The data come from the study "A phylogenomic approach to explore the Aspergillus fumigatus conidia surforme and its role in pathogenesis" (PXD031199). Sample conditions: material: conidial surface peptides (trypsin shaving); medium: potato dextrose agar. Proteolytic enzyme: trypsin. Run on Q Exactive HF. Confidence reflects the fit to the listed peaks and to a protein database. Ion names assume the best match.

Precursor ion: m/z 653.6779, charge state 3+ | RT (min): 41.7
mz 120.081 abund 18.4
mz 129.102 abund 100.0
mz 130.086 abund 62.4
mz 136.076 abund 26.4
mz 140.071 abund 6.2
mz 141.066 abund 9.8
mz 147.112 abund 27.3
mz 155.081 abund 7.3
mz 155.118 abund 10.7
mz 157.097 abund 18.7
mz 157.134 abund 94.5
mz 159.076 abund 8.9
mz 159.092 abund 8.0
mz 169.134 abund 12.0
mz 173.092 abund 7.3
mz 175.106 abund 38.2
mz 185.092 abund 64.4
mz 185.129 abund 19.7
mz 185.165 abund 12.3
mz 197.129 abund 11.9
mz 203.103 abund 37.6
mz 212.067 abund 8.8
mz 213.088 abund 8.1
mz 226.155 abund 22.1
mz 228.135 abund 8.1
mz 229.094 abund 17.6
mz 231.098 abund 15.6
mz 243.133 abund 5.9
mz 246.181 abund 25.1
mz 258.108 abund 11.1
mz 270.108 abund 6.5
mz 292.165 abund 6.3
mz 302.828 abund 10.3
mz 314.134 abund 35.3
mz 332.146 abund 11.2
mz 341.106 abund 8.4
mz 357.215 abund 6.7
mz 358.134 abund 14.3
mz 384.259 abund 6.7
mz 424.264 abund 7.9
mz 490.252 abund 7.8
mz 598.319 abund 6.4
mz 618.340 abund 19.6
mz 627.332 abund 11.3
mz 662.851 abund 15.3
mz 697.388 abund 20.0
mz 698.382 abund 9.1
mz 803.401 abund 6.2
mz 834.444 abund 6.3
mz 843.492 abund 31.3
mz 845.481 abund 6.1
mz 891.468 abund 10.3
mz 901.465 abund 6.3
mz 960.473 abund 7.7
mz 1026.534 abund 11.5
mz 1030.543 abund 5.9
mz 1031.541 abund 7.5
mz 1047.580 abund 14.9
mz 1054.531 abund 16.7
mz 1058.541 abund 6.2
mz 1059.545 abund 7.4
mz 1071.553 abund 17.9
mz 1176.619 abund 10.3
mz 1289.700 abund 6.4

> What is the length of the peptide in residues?
A total of 17 residues.

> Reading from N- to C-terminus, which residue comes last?
Lysine, symbol K.

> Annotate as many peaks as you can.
[(147.112, "y1 +K"), (246.181, "y2 +V"), (490.252, "y4 +DE"), (618.340, "y5 +K"), (843.492, "y7 +PK"), (1047.580, "y9 +GF"), (1176.619, "y10 +E"), (1289.700, "y11 +L"), (185.129, "b2 +AI"), (129.102, "y1-H2O"), (130.086, "y1-NH3"), (357.215, "y3-H2O"), (1030.543, "y9-NH3"), (157.134, "a2"), (358.134, "int. NNE"), (598.319, "int. PKKDE"), (697.388, "int. PKKDEV"), (120.081, "imm F"), (1031.541, "y9-NH3+i")]

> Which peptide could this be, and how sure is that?
AINNEQLEGFPKKDEVK, secure, 99%